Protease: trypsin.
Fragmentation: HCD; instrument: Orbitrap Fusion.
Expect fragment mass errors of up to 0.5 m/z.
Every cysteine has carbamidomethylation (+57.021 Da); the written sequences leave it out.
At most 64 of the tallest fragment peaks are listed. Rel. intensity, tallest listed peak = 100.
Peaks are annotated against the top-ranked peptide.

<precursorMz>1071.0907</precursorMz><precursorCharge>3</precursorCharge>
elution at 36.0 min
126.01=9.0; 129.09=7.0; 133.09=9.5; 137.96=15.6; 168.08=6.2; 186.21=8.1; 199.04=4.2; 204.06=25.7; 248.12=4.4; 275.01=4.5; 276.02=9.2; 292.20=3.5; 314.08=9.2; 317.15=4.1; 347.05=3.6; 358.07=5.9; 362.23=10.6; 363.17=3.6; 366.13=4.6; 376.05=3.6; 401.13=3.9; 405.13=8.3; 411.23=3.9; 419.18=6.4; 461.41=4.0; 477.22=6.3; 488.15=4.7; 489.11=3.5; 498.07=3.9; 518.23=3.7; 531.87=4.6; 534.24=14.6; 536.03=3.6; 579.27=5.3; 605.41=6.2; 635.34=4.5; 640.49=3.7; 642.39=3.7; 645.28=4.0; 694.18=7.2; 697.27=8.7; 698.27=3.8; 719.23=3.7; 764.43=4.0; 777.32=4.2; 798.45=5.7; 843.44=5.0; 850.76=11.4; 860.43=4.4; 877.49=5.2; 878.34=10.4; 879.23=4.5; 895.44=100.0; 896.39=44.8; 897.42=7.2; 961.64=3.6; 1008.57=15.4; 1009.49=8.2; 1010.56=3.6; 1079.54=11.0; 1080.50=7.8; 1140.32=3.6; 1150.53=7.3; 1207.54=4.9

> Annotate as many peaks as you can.
y1-H2O 129.09, a2 248.12, b2 276.02, y3 362.23, y3 isotope 363.17, b3 405.13, y4 477.22, b4 534.24, b5 694.18, y6 697.27, y6 isotope 698.27, y7 798.45, y15^2+ 843.44, y8-H2O 877.49, y8 895.44, y8 isotope 896.39, y9 1008.57, y9 isotope 1009.49, y10 1079.54, y10 isotope 1080.50, b9 1140.32, y11 1150.53, b21^2+ 1207.54

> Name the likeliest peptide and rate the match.
DCEECTCGQDAISCCNTAAIPTGYDTNK
Estimated confidence: 98%

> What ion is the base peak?
What appears at m/z 895.44 is y8, namely the last 8 residues (PTGYDTNK), charge 1+.

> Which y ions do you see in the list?
y3, y4, y6, y7, y8, y9, y10, y11 and y15.